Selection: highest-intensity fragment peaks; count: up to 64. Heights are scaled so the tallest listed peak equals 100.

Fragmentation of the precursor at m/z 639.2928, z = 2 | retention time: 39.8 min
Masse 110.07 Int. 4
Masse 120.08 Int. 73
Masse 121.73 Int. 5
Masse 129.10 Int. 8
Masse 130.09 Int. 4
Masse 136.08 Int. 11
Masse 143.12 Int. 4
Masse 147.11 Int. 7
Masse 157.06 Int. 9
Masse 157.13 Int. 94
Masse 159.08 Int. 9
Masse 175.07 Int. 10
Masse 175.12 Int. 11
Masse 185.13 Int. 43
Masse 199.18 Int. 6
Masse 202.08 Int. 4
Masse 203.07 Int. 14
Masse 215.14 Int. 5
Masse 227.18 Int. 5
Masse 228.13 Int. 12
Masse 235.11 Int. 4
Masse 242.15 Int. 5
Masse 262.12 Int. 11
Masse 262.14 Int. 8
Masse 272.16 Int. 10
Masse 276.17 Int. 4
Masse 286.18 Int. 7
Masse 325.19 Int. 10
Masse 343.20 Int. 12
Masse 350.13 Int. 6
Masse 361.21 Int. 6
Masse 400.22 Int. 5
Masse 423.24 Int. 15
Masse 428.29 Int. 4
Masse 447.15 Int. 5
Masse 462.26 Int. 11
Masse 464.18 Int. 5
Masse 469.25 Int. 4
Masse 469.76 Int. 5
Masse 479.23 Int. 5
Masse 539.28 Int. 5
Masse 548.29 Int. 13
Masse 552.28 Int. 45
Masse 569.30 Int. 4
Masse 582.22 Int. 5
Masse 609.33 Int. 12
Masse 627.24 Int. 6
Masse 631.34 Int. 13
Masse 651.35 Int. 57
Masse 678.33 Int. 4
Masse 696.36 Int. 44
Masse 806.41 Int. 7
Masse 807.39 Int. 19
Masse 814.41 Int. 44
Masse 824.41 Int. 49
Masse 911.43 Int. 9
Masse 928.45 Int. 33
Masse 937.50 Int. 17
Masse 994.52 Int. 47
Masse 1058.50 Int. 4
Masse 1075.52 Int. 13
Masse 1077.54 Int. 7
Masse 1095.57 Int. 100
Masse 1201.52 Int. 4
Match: SN[Deamidated]FNYVEFTR
Estimated confidence: 98%
Alternative assignments: none found
Elemental formula: C58H80N14O19; Calculated monoisotopic mass: 1276.5724 Da; Error: -1.1 ppm; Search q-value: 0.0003; Order taken from the database: S1-N2
Ion assignments: 120.08 Imm-F; 136.08 Imm-Y; 175.07 a2; 175.12 y1; 203.07 b2; 276.17 y2; 350.13 b3; 423.24 y3; 447.15 b4-NH3; 464.18 b4; 552.28 y4; 627.24 b5; 651.35 y5; 814.41 y6; 911.43 y7-NH3; 928.45 y7; 1058.50 y8-NH3; 1075.52 y8

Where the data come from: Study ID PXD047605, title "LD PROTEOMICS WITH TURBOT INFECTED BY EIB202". Taxonomy: Scophthalmus maximus. Recorded for this sample: material: liver lipid droplets; time: 48 hours post-injection; treatment: PBS injection (control). Protease for the digest: trypsin. Peptides were fragmented with HCD and the spectra were recorded on Q Exactive HF.